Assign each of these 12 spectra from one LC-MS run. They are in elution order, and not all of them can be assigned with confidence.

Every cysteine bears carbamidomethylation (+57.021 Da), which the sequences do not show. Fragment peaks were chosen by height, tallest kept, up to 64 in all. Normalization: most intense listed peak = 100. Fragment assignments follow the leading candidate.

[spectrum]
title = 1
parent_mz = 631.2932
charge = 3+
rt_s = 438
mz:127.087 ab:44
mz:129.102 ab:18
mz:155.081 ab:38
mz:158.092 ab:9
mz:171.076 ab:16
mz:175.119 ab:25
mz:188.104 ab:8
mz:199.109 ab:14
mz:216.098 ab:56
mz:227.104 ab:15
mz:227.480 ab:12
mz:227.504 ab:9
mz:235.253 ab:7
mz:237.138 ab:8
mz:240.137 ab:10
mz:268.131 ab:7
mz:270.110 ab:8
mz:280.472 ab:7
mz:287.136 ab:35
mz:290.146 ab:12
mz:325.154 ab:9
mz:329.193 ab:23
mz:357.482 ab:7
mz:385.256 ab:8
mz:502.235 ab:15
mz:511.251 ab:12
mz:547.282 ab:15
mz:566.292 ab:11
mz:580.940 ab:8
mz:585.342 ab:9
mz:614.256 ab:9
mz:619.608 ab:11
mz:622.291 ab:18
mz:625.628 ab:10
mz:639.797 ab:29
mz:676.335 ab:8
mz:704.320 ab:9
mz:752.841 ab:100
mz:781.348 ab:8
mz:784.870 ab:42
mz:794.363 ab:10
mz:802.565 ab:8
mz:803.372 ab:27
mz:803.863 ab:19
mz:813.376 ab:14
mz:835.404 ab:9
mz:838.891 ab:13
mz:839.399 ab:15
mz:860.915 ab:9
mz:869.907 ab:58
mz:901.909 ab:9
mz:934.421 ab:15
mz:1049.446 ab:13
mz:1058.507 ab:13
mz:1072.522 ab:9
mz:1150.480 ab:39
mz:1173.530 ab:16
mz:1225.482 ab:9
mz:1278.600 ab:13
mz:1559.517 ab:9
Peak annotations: y(1)-NH3 158.092, y(1) 175.119, a(2) 188.104, internal TP 199.109, b(2) 216.098, internal PE 227.104, b(3)-NH3 270.110, b(3) 287.136, y(2) 290.146, y(4) 547.282, y(10)++ 639.797, y(5) 676.335, y(11)++ 704.320, y(12)++ 752.841, y(13)-H2O++ 794.363, y(13)++ 803.372, y(14)++ 838.891, y(14)++ iso1 839.399, y(7) 934.421, y(8) 1049.446, y(9) 1150.480, y(10) 1278.600
Possible sequences:
1. TNATPEKTDEEEKEDR	firm
PTMs: none | Chemical formula: C75H122N22O35 | Theoretical neutral mass: 1890.8443 Da | Bonds covered: 12 of 15 | Measured neutral mass: 1890.858 Da

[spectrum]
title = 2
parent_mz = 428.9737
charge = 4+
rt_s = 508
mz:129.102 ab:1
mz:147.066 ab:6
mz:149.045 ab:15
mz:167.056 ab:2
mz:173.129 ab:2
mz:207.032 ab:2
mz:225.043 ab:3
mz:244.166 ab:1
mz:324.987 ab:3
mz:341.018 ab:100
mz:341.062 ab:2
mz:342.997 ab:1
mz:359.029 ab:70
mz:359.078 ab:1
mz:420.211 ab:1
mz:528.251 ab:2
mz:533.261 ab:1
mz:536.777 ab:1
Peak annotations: b(7)-H2O++ 420.211, b(4) 528.251, y(9)++ 536.777
Possible sequences:
1. NRQEITDKDHTLSR	tentative
Measured neutral mass: 1711.866 Da

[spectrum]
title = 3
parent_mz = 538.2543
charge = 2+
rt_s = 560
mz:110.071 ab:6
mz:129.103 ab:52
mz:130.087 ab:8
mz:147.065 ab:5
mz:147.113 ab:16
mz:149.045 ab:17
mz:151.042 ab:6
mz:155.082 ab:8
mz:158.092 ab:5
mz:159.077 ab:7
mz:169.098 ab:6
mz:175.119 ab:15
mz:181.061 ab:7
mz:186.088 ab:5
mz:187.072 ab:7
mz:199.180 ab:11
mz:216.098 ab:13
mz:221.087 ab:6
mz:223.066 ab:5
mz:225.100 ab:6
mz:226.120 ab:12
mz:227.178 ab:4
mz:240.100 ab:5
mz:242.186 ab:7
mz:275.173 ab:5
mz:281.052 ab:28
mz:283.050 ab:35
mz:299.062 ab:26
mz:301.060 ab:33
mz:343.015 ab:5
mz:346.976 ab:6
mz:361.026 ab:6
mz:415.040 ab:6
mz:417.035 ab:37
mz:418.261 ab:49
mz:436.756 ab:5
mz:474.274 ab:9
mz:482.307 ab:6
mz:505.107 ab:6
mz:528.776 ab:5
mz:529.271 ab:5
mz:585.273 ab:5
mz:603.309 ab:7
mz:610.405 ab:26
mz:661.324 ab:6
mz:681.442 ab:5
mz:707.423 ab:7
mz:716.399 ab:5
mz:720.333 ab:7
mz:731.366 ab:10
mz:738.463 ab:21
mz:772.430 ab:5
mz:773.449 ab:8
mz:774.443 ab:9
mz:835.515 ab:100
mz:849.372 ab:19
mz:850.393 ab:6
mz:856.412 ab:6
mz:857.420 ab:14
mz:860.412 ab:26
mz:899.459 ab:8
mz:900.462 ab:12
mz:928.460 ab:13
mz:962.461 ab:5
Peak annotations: y(1)-NH3 158.092, y(1) 175.119, b(2) 216.098, y(5) 603.309, y(6) 731.366, y(7) 860.412
Possible sequences:
1. SQEQEGLER	good
PTMs: none | Chemical formula: C42H70N14O19 | Theoretical neutral mass: 1074.4942 Da | Bonds covered: 4 of 8 | Measured neutral mass: 1074.494 Da

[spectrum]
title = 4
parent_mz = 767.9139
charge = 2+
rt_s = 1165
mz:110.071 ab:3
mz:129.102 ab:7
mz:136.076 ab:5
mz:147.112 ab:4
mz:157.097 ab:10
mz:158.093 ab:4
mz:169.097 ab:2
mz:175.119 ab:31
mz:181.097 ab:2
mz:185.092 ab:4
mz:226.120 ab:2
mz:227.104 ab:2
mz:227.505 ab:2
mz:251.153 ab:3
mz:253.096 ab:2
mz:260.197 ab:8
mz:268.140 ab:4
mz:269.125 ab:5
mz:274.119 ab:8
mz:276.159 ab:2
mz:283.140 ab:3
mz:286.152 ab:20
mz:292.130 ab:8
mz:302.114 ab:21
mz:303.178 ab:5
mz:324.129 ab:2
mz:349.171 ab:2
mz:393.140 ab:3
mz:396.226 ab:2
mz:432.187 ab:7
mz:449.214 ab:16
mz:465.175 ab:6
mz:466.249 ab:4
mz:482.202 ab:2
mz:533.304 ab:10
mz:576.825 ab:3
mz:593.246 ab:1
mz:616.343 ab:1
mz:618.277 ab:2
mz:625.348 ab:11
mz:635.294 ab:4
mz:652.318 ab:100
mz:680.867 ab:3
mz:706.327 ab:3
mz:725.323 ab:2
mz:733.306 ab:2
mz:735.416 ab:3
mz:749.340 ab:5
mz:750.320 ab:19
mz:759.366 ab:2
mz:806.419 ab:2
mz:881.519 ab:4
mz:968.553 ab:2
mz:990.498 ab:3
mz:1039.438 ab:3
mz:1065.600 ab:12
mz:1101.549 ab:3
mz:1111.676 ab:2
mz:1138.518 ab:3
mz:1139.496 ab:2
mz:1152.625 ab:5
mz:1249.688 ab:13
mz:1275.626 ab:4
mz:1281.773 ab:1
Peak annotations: a(2) 129.102, y(1) 147.112, b(2) 157.097, y(2) 260.197, y(10)++ 533.304, y(11)++ 576.825, y(12)-H2O++ 616.343, y(12)++ 625.348, y(13)-H2O++ 680.867, y(8) 881.519, y(9) 968.553, y(10) 1065.600, y(11) 1152.625, y(12) 1249.688, b(13) 1275.626
Possible sequences:
1. GVEPSPSPVRPGDIK	firm
PTMs: none | Chemical formula: C67H111N19O22 | Theoretical neutral mass: 1533.8151 Da | Bonds covered: 8 of 14 | Measured neutral mass: 1533.813 Da

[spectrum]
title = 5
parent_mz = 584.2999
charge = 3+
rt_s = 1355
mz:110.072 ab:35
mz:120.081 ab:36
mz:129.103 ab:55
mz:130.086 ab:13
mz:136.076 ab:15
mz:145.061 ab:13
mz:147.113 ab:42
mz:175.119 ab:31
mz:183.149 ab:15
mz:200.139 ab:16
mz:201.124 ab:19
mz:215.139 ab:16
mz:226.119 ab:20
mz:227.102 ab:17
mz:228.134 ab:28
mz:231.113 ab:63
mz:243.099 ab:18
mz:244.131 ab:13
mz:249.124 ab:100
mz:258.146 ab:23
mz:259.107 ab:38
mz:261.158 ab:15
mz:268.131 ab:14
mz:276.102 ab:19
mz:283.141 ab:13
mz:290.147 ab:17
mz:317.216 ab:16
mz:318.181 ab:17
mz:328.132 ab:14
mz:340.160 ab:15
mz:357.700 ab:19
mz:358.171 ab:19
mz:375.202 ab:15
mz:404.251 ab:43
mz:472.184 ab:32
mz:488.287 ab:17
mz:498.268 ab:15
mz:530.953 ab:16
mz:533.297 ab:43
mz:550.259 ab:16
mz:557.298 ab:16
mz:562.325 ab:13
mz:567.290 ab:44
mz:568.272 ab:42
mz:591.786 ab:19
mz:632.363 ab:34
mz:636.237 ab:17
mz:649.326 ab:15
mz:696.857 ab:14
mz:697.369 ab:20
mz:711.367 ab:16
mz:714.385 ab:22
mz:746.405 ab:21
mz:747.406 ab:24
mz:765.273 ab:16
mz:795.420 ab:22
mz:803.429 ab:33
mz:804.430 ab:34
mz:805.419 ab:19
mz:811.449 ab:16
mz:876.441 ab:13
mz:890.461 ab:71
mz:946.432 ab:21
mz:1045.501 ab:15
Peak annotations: H immonium 110.072, y(1)-H2O 129.103, y(1)-NH3 130.086, Y immonium 136.076, b(2) 145.061, y(1) 147.113, b(3) 258.146, y(10)++ 591.786, y(12)++ 696.857, y(8) 946.432, y(9) 1045.501
Possible sequences:
1. SGLTPLHVAAHYDNQK	good
PTMs: none | Chemical formula: C77H119N23O24 | Theoretical neutral mass: 1749.8798 Da | Bonds covered: 7 of 15 | Measured neutral mass: 1749.878 Da
Probable co-eluting peptide: EFSGNVESGLK (2+), giving y(3) 317.216, y(4) 404.251, y(5) 533.297, y(6) 632.363, y(7) 746.405, y(8) 803.429, y(9) 890.461

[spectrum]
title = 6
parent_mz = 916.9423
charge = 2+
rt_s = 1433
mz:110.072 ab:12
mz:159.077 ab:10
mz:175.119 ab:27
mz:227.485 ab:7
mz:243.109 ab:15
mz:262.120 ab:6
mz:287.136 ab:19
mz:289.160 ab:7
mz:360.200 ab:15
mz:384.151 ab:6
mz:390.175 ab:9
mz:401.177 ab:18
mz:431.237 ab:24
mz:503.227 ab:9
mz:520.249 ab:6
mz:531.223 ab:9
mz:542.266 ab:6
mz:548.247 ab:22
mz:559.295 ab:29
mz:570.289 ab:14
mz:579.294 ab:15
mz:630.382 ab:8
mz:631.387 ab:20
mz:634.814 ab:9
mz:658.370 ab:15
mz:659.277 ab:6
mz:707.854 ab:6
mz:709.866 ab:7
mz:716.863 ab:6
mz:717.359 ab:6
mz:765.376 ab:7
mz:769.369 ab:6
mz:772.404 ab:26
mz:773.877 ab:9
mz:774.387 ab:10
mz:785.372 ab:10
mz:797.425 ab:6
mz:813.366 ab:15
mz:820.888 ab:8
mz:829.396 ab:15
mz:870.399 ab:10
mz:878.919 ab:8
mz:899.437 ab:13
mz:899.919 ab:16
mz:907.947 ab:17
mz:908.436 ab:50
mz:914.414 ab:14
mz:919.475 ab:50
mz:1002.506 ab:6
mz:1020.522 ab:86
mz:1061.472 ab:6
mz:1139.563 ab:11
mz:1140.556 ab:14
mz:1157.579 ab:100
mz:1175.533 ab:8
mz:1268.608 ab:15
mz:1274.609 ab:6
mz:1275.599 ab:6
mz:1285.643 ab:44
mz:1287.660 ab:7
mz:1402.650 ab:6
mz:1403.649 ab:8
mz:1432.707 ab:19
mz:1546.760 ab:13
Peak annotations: H immonium 110.072, b(2) 159.077, y(1) 175.119, internal QN 243.109, internal NF 262.120, b(3) 287.136, y(2) 289.160, y(3) 360.200, b(4)-NH3 384.151, internal QNF 390.175, b(4) 401.177, y(4) 431.237, a(5) 520.249, b(5)-NH3 531.223, y(5)-NH3 542.266, b(5) 548.247, y(5) 559.295, y(10)-H2O++ 570.289, y(10)++ 579.294, y(11)-NH3++ 634.814, y(6) 658.370, b(6)-NH3 659.277, y(12)-H2O++ 707.854, y(12)++ 716.863, y(12)++ iso1 717.359, y(13)-NH3++ 765.376, y(7) 772.404, y(13)++ 773.877, a(7) 785.372, b(7) 813.366, b(15)-H2O++ 820.888, y(14)-NH3++ 829.396, p-H2O++ 907.947, p-NH3++ 908.436, b(8) 914.414, y(8) 919.475, y(9)-H2O 1002.506, y(9) 1020.522, b(9) 1061.472, y(10)-H2O 1139.563, y(10)-NH3 1140.556, y(10) 1157.579, b(10) 1175.533, y(11)-NH3 1268.608, y(11) 1285.643, b(12) 1402.650, b(12) iso1 1403.649, y(12) 1432.707, y(13) 1546.760
Possible sequences:
1. SAQNFQHTFNVQAANR	firm
PTMs: none | Chemical formula: C78H117N27O25 | Theoretical neutral mass: 1831.8714 Da | Bonds covered: 14 of 15 | Measured neutral mass: 1831.870 Da

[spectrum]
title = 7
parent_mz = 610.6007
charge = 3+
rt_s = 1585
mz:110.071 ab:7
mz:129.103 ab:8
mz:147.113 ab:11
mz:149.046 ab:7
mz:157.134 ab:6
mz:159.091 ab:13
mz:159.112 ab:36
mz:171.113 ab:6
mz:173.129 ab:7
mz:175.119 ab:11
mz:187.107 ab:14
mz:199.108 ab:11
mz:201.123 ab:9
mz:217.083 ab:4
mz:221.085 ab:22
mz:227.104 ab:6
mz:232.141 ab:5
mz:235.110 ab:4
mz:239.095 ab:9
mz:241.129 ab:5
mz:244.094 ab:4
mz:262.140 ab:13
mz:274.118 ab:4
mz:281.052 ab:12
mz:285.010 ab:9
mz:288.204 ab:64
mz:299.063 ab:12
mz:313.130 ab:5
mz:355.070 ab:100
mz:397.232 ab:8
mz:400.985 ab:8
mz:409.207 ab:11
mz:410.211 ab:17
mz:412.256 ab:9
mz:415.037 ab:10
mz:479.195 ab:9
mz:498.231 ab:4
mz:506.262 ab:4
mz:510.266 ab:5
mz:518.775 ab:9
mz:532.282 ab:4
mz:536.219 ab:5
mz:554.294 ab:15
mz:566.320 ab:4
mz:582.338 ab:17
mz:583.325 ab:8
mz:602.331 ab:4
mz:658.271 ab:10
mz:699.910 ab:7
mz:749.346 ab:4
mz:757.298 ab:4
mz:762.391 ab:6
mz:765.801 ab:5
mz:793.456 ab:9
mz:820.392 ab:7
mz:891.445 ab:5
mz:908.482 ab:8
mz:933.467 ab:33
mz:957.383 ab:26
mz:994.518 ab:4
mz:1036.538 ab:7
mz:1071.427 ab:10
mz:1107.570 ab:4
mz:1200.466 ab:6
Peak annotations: H immonium 110.071, W immonium 159.091, a(2) 159.112, y(1) 175.119, b(2) 187.107, y(2) 232.141, y(8)++ 479.195, y(9)++ 536.219, y(5) 658.271, y(13)-NH3++ 757.298, y(13)++ 765.801, y(8) 957.383, y(9) 1071.427, y(10) 1200.466
Possible sequences:
1. SVIGSWENPSDHCEGR	firm
PTMs: only the fixed ones | Chemical formula: C75H112N24O28S | Theoretical neutral mass: 1828.7799 Da | Bonds covered: 8 of 15 | Measured neutral mass: 1828.780 Da

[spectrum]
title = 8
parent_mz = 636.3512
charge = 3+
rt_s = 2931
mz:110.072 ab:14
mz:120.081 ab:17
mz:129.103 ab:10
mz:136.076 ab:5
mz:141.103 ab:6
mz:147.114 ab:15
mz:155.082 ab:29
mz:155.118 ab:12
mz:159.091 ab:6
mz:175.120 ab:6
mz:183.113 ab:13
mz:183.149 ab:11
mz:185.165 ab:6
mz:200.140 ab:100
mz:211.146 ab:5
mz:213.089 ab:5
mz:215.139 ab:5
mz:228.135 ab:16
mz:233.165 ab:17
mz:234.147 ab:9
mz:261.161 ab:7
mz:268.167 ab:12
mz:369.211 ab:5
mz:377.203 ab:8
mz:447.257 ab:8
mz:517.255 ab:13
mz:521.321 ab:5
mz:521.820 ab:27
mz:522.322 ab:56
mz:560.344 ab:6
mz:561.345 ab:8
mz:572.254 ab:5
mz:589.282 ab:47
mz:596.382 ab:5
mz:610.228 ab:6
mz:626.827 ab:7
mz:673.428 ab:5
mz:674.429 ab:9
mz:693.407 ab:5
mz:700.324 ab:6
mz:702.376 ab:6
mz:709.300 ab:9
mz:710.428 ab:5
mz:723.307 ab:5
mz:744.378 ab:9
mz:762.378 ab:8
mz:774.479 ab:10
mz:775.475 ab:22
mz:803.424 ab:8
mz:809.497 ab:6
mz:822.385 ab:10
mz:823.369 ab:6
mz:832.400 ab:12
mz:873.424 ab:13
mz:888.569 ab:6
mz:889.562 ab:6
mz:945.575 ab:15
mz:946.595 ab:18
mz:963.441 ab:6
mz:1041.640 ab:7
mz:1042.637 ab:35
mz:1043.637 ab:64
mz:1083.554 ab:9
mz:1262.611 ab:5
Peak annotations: F immonium 120.081, y(1)-H2O 129.103, Y immonium 136.076, y(1) 147.114, y(3)++ 183.113, y(5)++ 268.167, b(7)-H2O 744.378, b(7) 762.378
Possible sequences:
1. KEYGGLNVLVNNAGIAFK	tentative
Measured neutral mass: 1906.032 Da
Probable co-eluting peptide: LFTFHADICTLPDTEK (3+), giving b(2) 261.161, y(3) 377.203, y(5) 589.282, b(7) 832.400, y(8) 963.441

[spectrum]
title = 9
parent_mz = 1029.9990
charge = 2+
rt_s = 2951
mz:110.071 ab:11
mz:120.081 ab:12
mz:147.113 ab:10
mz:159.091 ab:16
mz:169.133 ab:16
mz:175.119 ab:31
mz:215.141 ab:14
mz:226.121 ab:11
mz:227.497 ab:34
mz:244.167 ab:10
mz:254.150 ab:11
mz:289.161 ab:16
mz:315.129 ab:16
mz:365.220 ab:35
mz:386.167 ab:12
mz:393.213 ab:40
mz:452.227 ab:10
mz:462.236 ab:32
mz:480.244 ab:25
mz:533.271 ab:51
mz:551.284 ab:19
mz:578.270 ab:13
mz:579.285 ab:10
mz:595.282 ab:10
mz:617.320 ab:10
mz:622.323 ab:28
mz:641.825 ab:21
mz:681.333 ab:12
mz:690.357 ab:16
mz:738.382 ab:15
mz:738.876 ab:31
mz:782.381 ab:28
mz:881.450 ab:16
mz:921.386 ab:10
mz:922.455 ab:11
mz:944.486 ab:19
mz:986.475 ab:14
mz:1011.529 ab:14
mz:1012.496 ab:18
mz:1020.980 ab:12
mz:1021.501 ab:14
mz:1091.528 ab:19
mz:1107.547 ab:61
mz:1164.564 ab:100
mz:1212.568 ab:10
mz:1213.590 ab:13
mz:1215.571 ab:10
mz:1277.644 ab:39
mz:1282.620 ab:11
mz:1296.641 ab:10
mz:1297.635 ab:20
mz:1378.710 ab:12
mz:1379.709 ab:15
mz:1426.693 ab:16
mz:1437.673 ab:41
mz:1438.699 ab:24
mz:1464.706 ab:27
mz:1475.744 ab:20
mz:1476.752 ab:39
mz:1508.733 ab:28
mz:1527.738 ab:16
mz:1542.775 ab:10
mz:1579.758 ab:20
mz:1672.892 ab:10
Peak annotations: y(1) 175.119, y(3) 289.161, a(4) 365.220, b(4) 393.213, y(4) 452.227, b(5)-H2O 462.236, b(5) 480.244, b(6)-H2O 533.271, b(6) 551.284, b(7) 622.323, y(6) 681.333, y(7) 782.381, y(8) 881.450, p-NH3++ 1021.501, y(10) 1107.547, y(11) 1164.564, y(13) 1437.673, y(14) 1508.733, y(15) 1579.758
Possible sequences:
1. [-17.0265]-QPALSAACLGPEVTTQYGGR	firm
PTMs: cyclisation to pyroglutamate on the N-terminus | Chemical formula: C88H139N25O30S | Theoretical neutral mass: 2057.9840 Da | Bonds covered: 12 of 19 | Measured neutral mass: 2057.983 Da

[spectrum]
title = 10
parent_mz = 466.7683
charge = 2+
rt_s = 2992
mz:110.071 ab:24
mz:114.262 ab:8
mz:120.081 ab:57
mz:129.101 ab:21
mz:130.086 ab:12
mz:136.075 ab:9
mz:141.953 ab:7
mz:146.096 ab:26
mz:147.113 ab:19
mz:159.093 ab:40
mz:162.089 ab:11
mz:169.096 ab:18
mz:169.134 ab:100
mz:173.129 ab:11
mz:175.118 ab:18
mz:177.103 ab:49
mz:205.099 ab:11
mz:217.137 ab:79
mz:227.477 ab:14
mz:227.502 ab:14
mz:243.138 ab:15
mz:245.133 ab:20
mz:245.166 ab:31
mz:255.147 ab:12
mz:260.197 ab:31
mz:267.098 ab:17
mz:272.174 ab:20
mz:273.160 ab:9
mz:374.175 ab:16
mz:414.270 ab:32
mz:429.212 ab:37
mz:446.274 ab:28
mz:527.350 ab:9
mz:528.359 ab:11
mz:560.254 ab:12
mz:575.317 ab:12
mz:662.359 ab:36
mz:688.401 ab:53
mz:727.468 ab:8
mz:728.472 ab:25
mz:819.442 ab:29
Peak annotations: y(1)-H2O 129.101, y(1)-NH3 130.086, y(1) 147.113, W immonium 159.093, a(2) 217.137, b(2) 245.133, y(2) 260.197, internal MLE 374.175, internal LEW 429.212, y(3) 446.274, internal MLEW 560.254, y(4) 575.317, y(5) 688.401, y(6) 819.442
Possible sequences:
1. LMLEWIK	firm
PTMs: none | Chemical formula: C45H73N9O10S | Theoretical neutral mass: 931.5201 Da | Bonds covered: 6 of 6 | Measured neutral mass: 931.522 Da

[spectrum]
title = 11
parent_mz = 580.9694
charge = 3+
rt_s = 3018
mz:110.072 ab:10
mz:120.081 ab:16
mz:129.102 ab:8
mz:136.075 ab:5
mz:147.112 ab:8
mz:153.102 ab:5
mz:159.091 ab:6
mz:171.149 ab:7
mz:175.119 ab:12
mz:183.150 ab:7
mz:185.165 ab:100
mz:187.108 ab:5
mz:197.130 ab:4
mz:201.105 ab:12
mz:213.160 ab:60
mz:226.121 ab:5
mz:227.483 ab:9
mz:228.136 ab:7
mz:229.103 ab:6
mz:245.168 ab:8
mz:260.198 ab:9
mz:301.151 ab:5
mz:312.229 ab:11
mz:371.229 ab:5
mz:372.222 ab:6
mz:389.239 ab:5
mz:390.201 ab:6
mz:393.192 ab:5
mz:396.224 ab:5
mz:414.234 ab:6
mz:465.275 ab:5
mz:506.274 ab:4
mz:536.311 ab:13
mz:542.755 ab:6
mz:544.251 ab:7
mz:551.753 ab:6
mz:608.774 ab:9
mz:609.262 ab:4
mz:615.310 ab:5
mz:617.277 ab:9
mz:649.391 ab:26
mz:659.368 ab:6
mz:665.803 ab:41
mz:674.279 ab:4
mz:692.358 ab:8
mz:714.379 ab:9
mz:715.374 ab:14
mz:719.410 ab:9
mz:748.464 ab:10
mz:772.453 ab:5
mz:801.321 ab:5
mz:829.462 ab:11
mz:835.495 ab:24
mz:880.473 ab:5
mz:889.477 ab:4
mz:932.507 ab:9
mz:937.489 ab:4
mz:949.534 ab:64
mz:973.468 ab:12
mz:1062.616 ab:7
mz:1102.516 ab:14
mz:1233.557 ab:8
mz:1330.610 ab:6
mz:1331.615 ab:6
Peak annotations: H immonium 110.072, W immonium 159.091, y(1) 175.119, a(2) 185.165, internal VP 197.130, internal PM-CO 201.105, b(2) 213.160, internal PM 229.103, b(3) 312.229, y(3) 393.192, y(4) 506.274, y(9)-H2O++ 542.755, y(9)++ 551.753, y(10)-NH3++ 608.774, y(10)++ 617.277, y(11)++ 665.803, y(5) 692.358, y(8) 973.468, y(9) 1102.516, y(10) 1233.557, y(11) 1330.610, y(11) iso1 1331.615
Possible sequences:
1. VLVVPMEGSHWLSMR	firm
PTMs: none | Chemical formula: C78H125N21O20S2 | Theoretical neutral mass: 1739.8851 Da | Bonds covered: 10 of 14 | Measured neutral mass: 1739.886 Da
Probable co-eluting peptide: VLNSVLFELK (2+), giving y(1) 147.112, y(2) 260.198, y(3) 389.239, b(4) 414.234, y(4) 536.311, y(5) 649.391, y(6) 748.464, y(7) 835.495, y(8) 949.534, y(9) 1062.616

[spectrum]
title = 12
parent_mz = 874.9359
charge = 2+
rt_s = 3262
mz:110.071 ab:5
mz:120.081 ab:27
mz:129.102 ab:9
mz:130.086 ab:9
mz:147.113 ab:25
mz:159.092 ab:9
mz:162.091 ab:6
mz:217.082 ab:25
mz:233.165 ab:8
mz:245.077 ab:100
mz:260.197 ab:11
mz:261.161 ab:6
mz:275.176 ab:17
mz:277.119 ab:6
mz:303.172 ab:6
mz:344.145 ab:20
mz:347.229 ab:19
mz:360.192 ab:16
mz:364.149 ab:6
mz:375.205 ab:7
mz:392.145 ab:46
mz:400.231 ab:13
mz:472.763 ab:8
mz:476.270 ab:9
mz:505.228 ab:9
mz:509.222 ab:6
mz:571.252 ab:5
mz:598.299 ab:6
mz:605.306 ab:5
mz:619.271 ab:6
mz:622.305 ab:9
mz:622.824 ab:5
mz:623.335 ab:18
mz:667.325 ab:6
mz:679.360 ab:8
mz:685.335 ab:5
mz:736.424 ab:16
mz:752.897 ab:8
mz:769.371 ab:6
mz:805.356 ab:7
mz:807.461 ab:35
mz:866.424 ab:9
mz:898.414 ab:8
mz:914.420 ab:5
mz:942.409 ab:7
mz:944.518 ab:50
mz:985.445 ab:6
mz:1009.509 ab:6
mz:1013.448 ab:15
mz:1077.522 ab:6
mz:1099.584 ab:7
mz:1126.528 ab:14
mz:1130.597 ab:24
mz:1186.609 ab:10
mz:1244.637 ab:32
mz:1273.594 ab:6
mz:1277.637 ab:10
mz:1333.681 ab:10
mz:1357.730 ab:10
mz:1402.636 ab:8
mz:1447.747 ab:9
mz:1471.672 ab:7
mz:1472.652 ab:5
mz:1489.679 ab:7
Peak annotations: H immonium 110.071, F immonium 120.081, y(1)-H2O 129.102, y(1)-NH3 130.086, y(1) 147.113, W immonium 159.092, a(2) 217.082, internal FL-CO 233.165, b(2) 245.077, y(2) 260.197, internal FL 261.161, internal EF 277.119, y(3) 347.229, a(3) 364.149, internal FLN 375.205, b(3) 392.145, y(8)++ 472.763, y(4) 476.270, b(4) 505.228, internal NWHA 509.222, b(5) 619.271, y(10)++ 622.824, y(5) 623.335, y(11)++ 679.360, y(6) 736.424, y(12)++ 752.897, b(6) 805.356, y(7) 807.461, p-NH3++ 866.424, a(7) 914.420, b(7) 942.409, y(8) 944.518, a(8) 985.445, b(8) 1013.448, b(9) 1126.528, y(9) 1130.597, y(10) 1244.637, b(10) 1273.594, y(11) 1357.730, b(11) 1402.636, b(12)-H2O 1471.672, b(12)-NH3 1472.652, b(12) 1489.679
Possible sequences:
1. DEFLNWHALFESIK	firm
PTMs: none | Chemical formula: C83H117N19O23 | Theoretical neutral mass: 1747.8570 Da | Bonds covered: 12 of 13 | Measured neutral mass: 1747.857 Da

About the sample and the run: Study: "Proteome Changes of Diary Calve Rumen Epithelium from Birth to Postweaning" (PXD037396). Derived from Bos taurus. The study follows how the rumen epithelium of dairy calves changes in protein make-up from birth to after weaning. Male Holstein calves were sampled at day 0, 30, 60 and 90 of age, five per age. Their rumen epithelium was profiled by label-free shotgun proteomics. Rumen epithelium ground in liquid nitrogen, lysed in urea buffer, reduced, alkylated, acetone precipitated, trypsin digested and C18 desalted. Label-free nanoLC-MS/MS on a C18 column with a Q Exactive HF, data-dependent top-40 HCD. Experimental condition: strain: Holstein; material: rumen epithelium. The proteins had been digested by trypsin. Instrument used: Q Exactive HF. Fragmentation used: HCD.